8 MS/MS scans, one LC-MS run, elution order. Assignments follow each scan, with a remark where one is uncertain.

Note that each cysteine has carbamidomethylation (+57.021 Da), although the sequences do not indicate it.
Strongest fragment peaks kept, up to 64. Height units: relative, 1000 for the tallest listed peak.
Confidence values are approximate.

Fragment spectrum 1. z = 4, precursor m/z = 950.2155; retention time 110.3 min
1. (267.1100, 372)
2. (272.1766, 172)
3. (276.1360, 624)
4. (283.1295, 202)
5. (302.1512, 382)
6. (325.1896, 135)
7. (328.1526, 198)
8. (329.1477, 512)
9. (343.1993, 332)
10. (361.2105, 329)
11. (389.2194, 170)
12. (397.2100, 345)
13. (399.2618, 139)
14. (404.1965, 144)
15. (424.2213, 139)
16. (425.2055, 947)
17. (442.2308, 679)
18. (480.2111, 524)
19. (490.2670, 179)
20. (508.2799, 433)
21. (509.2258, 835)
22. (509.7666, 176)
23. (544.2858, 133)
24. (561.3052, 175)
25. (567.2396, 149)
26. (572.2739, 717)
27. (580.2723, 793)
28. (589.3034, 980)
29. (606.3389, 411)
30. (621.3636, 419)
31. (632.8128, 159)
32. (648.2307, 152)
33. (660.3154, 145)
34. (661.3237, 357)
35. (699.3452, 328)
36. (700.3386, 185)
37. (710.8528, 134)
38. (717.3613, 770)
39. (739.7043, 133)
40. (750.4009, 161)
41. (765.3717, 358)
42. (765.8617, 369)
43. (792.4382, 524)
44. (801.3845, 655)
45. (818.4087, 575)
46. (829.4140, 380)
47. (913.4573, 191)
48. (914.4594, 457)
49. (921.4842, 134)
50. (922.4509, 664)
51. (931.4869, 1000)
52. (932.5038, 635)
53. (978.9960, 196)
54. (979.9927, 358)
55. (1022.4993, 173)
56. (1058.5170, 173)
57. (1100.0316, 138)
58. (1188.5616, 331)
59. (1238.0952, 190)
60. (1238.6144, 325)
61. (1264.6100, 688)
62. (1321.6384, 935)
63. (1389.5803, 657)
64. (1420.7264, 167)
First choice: HEVDVPLEVPREAGEGELSATCVGPDMESVATSVTK as its M+2 isotope
Probability correct: 0.90
Modified residues: only the fixed ones
Explained intensity: 32%
Interpreted peaks: y(13) (1321.6384), b(5) (580.2723), b(16) 3+ (572.2739), y(12) (1264.6100), b(17) 2+ (922.4509), y(8) (792.4382), y(6) (606.3389), b(15) 2+ (829.4140), b(2) (267.1100), y(13) 2+ (661.3237), b(22) 2+ (1188.5616), b(18) 2+ (978.9960), b(17)-H2O 2+ (913.4573), b(23) 2+ (1238.0952), b(9) 2+ (509.7666), b(19) 2+ (1022.4993), y(14) (1420.7264), y(12) 2+ (632.8128), b(21)-NH3 2+ (1100.0316), y(14) 2+ (710.8528), y(9) (921.4842)

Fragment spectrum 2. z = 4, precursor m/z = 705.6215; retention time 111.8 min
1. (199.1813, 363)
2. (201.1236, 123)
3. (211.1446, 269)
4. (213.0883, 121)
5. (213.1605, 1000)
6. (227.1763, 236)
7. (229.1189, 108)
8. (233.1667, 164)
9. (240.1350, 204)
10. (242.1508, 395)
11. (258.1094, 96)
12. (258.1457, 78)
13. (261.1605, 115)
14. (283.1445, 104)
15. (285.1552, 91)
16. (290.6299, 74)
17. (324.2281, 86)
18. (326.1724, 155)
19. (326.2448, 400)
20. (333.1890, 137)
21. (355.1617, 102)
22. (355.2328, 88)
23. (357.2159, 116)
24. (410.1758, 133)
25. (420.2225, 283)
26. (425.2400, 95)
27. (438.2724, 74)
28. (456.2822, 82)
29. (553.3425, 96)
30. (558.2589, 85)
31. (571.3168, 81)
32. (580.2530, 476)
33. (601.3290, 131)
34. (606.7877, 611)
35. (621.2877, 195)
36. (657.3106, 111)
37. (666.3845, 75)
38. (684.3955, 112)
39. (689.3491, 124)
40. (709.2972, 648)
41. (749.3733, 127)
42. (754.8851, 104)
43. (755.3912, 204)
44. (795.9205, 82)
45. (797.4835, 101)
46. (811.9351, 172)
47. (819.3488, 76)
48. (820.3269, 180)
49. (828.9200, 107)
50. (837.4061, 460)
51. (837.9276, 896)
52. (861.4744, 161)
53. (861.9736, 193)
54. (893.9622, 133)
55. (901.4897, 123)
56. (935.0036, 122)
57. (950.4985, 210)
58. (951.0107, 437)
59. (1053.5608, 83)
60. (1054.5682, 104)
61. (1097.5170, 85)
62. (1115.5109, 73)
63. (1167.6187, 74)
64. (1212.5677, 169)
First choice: EKVVDLLNEEKPDLVFLQECSSAR as its M+1 isotope
Probability correct: 0.99
Modified residues: only the fixed ones
Explained intensity: 33%
Interpreted peaks: y(6) (709.2972), y(5) (580.2530), y(4) (420.2225), b(2)-H2O (240.1350), b(13) 2+ (755.3912), b(15) 2+ isotope (861.9736), y(7)-NH3 (820.3269), b(14) 2+ (811.9351), b(15) 2+ (861.4744), internal PDL (326.1724), y(3) (333.1890), y(7)-H2O 2+ (410.1758), b(16) 2+ (935.0036), b(3) (357.2159), b(6) (684.3955), b(7) (797.4835), internal PDLV (425.2400), y(9) (1097.5170), b(4) (456.2822), b(5) (571.3168), b(2) (258.1457), y(7)-H2O (819.3488), b(6)-H2O (666.3845), b(4)-H2O (438.2724), y(5) 2+ (290.6299)

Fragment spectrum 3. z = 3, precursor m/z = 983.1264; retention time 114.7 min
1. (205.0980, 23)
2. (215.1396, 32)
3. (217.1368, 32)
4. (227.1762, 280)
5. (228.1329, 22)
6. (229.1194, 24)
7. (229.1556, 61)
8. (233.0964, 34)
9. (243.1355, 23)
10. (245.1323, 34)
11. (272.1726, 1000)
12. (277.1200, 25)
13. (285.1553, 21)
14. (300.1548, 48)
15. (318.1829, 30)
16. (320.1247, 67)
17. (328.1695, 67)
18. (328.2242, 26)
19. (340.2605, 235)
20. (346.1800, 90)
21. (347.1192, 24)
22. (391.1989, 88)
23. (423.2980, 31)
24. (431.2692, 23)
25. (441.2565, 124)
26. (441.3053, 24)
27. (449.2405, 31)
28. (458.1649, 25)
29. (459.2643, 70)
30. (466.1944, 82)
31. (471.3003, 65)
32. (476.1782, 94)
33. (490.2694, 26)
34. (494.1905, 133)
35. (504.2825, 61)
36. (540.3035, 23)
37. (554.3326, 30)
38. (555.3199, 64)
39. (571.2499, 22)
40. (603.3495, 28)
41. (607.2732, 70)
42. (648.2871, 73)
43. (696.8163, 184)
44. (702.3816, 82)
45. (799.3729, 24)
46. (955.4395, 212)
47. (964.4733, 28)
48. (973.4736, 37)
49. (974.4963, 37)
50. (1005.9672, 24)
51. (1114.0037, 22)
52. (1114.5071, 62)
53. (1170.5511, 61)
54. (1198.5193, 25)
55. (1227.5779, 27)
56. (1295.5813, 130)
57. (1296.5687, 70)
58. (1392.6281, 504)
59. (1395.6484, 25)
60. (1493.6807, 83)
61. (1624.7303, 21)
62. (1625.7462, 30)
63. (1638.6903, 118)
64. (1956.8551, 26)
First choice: SSDGFILDTTPPIMGDVEHTETESDPR as its M+1 isotope
Probability correct: 0.90
Modified residues: none
Explained intensity: 37%
Interpreted peaks: y(2) (272.1726), y(17) 2+ (955.4395), b(5) (494.1905), b(5)-H2O (476.1782), a(5) (466.1944), b(6) (607.2732), internal DGF (320.1247), y(20) 2+ isotope (1114.5071), y(21) 2+ (1170.5511), internal TTP (300.1548), internal GFI (318.1829), y(18) 2+ (1005.9672), b(4) (347.1192), internal GFIL (431.2692), y(20) 2+ (1114.0037)

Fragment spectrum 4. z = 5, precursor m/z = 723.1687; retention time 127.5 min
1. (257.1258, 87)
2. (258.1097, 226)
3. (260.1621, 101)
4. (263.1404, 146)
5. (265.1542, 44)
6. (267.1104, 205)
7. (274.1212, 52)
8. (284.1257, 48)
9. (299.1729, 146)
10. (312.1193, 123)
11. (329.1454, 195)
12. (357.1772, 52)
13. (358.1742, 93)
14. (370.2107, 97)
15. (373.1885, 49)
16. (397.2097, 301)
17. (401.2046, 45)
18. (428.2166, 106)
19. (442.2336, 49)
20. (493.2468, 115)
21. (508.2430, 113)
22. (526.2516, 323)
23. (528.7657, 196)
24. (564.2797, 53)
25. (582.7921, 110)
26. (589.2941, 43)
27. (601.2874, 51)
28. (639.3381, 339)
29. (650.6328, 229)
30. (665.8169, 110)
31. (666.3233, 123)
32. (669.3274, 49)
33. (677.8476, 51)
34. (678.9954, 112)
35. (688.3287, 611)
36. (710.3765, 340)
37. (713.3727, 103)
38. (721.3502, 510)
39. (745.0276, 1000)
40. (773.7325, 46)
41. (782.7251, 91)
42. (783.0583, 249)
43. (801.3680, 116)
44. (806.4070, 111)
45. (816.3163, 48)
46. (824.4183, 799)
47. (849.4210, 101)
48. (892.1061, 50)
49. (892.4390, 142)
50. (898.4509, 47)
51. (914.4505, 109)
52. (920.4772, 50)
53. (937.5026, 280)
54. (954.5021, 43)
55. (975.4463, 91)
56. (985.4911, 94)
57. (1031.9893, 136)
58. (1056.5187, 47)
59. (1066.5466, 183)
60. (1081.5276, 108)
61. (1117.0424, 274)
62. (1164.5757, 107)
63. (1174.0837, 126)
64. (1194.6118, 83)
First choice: HEAFESDLAAHQDRVDQIVAIAQELNALEYSK as its M+1 isotope
Probability correct: 0.90
Modified residues: none
Explained intensity: 74%
Interpreted peaks: b(20) 3+ (745.0276), y(7) (824.4183), b(18) 3+ (688.3287), b(19) 3+ (721.3502), y(6) (710.3765), y(5) (639.3381), y(4) (526.2516), y(3) (397.2097), y(8) (937.5026), b(20) 2+ (1117.0424), b(21) 3+ isotope (783.0583), b(17) 3+ (650.6328), internal QE (258.1097), b(2) (267.1104), internal AQE (329.1454), y(9) (1066.5466), internal LNA (299.1729), b(24) 3+ isotope (892.4390), b(18) 2+ (1031.9893), y(4)-H2O (508.2430), b(22) 3+ (806.4070), b(19) 2+ (1081.5276), b(21)-H2O 2+ (1164.5757), internal ELNA (428.2166), b(17) 2+ (975.4463), b(21) 3+ (782.7251), y(10) (1194.6118), internal DQI (357.1772), b(24) 3+ (892.1061), y(8)-NH3 (920.4772), internal IAQE (442.2336), b(7) (816.3163), y(10)-NH3 2+ (589.2941)

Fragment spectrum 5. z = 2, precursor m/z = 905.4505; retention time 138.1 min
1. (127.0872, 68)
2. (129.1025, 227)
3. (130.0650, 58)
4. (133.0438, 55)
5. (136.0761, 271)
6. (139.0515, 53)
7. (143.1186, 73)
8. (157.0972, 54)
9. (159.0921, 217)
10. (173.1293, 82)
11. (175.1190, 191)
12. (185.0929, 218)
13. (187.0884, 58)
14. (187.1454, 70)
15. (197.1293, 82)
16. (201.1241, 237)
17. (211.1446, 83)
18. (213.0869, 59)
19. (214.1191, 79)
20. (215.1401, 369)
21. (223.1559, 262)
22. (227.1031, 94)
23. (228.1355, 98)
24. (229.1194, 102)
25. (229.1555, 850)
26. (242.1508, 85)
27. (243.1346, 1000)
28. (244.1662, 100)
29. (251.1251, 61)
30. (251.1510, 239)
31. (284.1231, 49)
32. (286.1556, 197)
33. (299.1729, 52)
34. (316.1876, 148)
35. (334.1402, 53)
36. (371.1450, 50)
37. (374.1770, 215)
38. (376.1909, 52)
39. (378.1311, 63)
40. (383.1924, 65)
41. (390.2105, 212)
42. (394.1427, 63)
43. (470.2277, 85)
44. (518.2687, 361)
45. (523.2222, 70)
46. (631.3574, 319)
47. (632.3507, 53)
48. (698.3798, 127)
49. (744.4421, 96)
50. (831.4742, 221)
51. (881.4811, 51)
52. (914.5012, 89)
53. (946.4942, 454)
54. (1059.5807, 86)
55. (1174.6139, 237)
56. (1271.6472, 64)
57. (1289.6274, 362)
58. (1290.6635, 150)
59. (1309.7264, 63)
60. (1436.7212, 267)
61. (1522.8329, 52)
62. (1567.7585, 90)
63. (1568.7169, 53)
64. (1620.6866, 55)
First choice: LEMFDDLDSLLQTNR
Probability correct: 0.90
Modified residues: none
Precursor error: +13.8 ppm
Explained intensity: 51%
Peptide ends: one end was not made by the enzyme
Interpreted peaks: b(2) (243.1346), y(8) (946.4942), a(2) (215.1401), y(11) (1289.6274), y(4) (518.2687), y(5) (631.3574), y(12) (1436.7212), internal SL (201.1241), y(10) (1174.6139), y(7) (831.4742), b(3) (374.1770), y(3) (390.2105), y(1) (175.1190), internal DL (229.1194), y(6) (744.4421), y(13) (1567.7585), y(9) (1059.5807), internal LQ (242.1508), internal SL-CO (173.1293), y(11)-H2O (1271.6472), internal MFD (394.1427), internal FDD (378.1311)

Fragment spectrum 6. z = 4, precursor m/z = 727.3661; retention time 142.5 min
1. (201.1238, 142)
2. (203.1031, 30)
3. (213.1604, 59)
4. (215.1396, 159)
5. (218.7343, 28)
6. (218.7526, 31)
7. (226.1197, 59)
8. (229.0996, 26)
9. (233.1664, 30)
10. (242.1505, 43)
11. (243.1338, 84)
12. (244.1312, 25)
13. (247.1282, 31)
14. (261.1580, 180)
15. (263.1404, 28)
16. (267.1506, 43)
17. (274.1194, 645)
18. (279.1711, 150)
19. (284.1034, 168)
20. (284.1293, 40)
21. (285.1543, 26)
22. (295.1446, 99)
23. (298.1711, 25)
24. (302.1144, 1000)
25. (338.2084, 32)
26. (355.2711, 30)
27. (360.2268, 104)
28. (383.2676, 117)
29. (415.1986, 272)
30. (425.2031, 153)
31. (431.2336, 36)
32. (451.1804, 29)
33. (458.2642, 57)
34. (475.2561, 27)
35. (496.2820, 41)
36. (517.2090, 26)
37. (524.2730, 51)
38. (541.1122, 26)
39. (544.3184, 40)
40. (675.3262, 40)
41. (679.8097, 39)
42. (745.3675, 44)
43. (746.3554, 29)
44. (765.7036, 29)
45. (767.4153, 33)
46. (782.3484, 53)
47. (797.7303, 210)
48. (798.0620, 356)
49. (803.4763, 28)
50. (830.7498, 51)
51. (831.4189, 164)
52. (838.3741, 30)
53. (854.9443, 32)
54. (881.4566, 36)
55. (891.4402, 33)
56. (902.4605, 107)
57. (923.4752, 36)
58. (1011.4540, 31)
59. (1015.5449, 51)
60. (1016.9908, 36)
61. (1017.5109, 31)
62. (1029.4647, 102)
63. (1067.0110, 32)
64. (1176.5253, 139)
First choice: DWIVPADFDHVGAEVTHLINEADVNK as its M+2 isotope
Probability correct: 0.90
Modified residues: none
Explained intensity: 59%
Interpreted peaks: b(2) (302.1144), a(2) (274.1194), y(22) 3+ isotope (798.0620), b(3) (415.1986), y(22) 3+ (797.7303), y(2) (261.1580), b(2)-H2O (284.1034), internal VT (201.1238), y(8) (902.4605), y(3) (360.2268), internal IV (213.1604), y(23) 3+ (830.7498), y(9) (1015.5449), y(6) (675.3262), y(17) 2+ (923.4752), y(16) 2+ (854.9443), y(4) (475.2561), y(2)-NH3 (244.1312)

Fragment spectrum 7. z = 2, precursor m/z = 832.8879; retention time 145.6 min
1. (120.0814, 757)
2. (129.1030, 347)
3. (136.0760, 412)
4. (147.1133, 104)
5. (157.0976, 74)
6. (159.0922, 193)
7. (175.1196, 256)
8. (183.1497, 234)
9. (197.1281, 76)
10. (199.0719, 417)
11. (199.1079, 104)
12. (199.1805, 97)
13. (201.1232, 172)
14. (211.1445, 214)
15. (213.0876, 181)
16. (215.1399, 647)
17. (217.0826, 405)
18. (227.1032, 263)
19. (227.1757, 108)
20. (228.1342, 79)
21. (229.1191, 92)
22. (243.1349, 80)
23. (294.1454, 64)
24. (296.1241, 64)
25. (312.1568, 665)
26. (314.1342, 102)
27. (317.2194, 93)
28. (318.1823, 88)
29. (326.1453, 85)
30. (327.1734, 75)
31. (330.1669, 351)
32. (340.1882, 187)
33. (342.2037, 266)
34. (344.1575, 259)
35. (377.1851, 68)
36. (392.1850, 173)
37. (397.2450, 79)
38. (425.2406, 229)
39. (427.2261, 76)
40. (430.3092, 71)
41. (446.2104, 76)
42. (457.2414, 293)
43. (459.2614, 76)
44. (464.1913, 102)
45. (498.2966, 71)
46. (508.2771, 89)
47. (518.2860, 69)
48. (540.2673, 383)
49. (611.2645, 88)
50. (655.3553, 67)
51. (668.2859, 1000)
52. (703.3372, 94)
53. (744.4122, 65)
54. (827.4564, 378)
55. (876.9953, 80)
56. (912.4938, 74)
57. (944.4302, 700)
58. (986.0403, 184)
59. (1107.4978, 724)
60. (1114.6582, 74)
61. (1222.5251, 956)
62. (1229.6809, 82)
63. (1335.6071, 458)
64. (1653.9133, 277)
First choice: ESLLDYLYGFCER
Probability correct: 0.99
Modified residues: only the fixed ones
Precursor error: +3.6 ppm
Explained intensity: 60%
Peptide ends: one end was not made by the enzyme
Interpreted peaks: y(5) (668.2859), y(9) (1222.5251), Imm-F (120.0814), y(8) (1107.4978), y(7) (944.4302), b(3)-H2O (312.1568), y(10) (1335.6071), b(2)-H2O (199.0719), Imm-Y (136.0760), b(2) (217.0826), b(5)-H2O (540.2673), b(3) (330.1669), internal LLD (342.2037), y(1) (175.1196), b(4)-H2O (425.2406), internal LDY (392.1850), internal SL (201.1232), internal LL (227.1757), y(3) (464.1913), internal LL-CO (199.1805), b(6)-H2O (703.3372), internal LD (229.1191), y(4) (611.2645)

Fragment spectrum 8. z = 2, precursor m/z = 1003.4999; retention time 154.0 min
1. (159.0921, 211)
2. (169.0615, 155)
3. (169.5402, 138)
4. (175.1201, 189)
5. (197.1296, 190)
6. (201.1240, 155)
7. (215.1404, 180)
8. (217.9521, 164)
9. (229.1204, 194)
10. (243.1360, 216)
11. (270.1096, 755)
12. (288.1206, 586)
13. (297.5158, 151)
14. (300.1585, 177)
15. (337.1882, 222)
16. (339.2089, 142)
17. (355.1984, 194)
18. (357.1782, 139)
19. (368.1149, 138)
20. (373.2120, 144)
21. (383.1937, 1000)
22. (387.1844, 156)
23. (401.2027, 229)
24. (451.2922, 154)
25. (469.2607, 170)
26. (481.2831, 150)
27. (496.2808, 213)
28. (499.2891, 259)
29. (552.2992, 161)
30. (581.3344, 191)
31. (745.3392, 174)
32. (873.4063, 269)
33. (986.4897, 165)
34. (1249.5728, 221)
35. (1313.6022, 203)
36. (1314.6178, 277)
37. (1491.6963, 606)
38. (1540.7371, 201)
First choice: EGTIILEDFLQ(deam)EM(ox)FFR as its M+1 isotope
Probability correct: 0.50
Other candidates: EGTIILEDFLQEM(ox)FFR as its M+2 isotope (confidence 0.40)
Deamidation and a 13C precursor both add about 1 Da.
Interpreted peaks, taking the likeliest candidate: b(4)-H2O (383.1937), b(3)-H2O (270.1096), y(11) (1491.6963), b(3) (288.1206), y(10)-CH4SO (1314.6178), b(4) (401.2027), y(9) (1249.5728), internal LE (243.1360), b(5)-H2O (496.2808), internal TI-H2O (197.1296), y(1) (175.1201), internal TI (215.1404), y(5) (745.3392), y(3) (469.2607), y(4)-CH4SO (552.2992), b(2)-H2O (169.0615), a(4) (373.2120)

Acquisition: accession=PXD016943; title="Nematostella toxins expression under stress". Species sampled: Nematostella vectensis. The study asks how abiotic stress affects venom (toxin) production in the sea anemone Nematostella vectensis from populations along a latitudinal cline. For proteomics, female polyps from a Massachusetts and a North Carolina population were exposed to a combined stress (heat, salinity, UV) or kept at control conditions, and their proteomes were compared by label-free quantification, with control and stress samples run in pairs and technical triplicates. Conditions of this sample: material: whole polyps (3 females pooled); strain: North Carolina population; treatment: control (20 °C, normal conditions). Protein cleavage by trypsin. Setup: Q Exactive, HCD.